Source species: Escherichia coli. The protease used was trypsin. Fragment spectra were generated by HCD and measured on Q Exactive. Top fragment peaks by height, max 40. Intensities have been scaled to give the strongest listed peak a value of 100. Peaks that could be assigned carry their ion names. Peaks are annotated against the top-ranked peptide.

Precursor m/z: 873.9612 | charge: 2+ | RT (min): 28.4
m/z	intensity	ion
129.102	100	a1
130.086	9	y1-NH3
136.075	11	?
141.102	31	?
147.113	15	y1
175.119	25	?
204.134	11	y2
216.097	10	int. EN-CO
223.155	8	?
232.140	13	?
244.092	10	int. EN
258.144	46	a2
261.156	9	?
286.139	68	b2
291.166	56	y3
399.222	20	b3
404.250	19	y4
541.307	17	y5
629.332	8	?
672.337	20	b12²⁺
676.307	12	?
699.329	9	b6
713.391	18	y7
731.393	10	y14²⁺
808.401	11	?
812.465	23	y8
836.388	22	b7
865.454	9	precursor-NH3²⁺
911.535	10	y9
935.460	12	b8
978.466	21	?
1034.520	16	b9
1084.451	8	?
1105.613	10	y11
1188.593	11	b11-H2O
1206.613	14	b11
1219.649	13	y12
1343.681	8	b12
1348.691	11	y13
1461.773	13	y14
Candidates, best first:
- [Carbamidomethyl]-VELENGHVVTAHISGK [65%]
Observed mass: 1745.908 Da